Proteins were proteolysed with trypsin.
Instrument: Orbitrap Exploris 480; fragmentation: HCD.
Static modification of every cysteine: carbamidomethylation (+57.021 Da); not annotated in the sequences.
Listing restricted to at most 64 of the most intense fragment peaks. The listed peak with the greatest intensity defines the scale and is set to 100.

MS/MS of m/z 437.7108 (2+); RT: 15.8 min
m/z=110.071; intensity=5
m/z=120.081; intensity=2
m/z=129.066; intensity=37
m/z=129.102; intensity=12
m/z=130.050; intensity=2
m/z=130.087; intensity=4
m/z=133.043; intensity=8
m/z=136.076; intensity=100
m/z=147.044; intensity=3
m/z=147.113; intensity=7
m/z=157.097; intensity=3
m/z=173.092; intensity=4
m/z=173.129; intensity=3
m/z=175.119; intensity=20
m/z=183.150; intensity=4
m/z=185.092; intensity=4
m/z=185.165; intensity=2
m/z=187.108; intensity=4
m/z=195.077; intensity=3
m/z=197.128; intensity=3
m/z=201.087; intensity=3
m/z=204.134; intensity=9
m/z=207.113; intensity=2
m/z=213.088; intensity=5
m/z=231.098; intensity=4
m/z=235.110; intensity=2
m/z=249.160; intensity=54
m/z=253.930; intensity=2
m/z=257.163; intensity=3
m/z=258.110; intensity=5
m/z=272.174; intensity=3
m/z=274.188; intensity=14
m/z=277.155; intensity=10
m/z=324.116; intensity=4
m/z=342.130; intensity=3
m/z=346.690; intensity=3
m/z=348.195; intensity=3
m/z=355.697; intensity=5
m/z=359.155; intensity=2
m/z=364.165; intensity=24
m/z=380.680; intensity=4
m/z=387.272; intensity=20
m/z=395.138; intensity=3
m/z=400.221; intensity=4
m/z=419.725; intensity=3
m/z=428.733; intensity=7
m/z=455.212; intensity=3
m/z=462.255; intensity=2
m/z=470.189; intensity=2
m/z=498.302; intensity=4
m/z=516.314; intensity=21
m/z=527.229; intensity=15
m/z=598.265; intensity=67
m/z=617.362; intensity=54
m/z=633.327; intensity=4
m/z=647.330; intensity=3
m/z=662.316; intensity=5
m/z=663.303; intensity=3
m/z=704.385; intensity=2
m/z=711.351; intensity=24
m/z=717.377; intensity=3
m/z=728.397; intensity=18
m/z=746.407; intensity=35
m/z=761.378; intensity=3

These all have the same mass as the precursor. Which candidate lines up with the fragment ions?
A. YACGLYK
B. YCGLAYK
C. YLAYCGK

Candidate C: YLAYCGK. Count the b and y ions that match: 4 for A, 2 for B and 8 for C.

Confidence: very strong
Marked peaks: immonium Y = 136.076, y5 = 598.265, a2 = 249.160, y3 = 364.165, y6 = 711.351, y4 = 527.229, y1-H2O = 129.102, b2 = 277.155, y2 = 204.134, immonium C(cam) = 133.043, y1 = 147.113, y1-NH3 = 130.087, y2-NH3 = 187.108, internal-AYC = 395.138, b3 = 348.195, internal-AY-CO = 207.113, internal-AY = 235.110
Probable co-eluting peptide: GAETELVR (2+), giving b2 = 129.066, y1 = 175.119, b3 = 258.110, y2 = 274.188, b4 = 359.155, y3 = 387.272, y4 = 516.314, y5 = 617.362, y6 = 746.407